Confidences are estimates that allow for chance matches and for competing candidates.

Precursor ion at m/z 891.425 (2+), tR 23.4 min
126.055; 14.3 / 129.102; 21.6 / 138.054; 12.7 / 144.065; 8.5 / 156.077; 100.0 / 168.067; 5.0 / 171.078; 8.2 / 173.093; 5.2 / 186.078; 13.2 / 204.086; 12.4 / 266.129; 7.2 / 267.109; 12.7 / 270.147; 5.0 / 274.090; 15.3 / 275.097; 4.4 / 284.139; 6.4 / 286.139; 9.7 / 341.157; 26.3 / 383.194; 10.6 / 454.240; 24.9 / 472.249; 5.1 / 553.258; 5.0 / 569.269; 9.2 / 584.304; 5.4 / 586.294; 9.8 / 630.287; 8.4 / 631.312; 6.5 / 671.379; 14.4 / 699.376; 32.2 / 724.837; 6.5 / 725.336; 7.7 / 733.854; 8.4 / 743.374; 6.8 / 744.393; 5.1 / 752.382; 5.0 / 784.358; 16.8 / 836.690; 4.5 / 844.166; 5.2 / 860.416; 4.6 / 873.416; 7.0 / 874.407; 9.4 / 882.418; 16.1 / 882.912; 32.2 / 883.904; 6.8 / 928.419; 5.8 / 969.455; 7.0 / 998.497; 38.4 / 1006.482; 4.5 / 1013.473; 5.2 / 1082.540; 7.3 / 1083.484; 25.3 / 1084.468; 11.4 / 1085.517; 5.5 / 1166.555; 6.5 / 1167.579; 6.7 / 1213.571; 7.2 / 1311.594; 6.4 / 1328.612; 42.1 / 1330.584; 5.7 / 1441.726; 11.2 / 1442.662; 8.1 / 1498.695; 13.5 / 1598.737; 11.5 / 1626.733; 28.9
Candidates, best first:
1) SLDRNLPSDSQDLGQH (prob. 99%)
Modifications: none; Formula: C72H116N24O29; Theoretical neutral mass: 1780.8340 Da; Matched intensity: 58%; Bond coverage: 11 of 15; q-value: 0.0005; From protein: Serglycin (SRGN, P10124); Order not shown by the fragments: S1-D3, P7-D9
Ions assigned: 156.077 is y1, 267.109 is y2-NH3, 284.139 is y2, 286.139 is internal DLG, 341.157 is y3, 454.240 is y4, 472.249 is b4, 569.269 is y5, 586.294 is b5, 671.379 is a6, 699.376 is b6, 724.837 is y13-H2O^2, 725.336 is y13-NH3^2, 733.854 is y13^2, 784.358 is y7, 882.418 is precursor-H2O^2, 882.912 is precursor-NH3^2, 998.497 is b9, 1083.484 is y10, 1085.517 is b10, 1213.571 is b11, 1311.594 is b12-NH3, 1328.612 is b12, 1498.695 is b14

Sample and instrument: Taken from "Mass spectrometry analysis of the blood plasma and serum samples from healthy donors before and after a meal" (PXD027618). The sample analysed here came from Homo sapiens. Healthy donors gave serum before a meal and 3, 5, 7 and 9 h after a meal to follow how microbiota-derived (non-human) peptides in the bloodstream change over time after food intake. Serum peptidomes were searched against a combined human and human-microbiota protein database. The experiment did not involve protease digestion of the sample. MS/MS acquired on Q Exactive HF.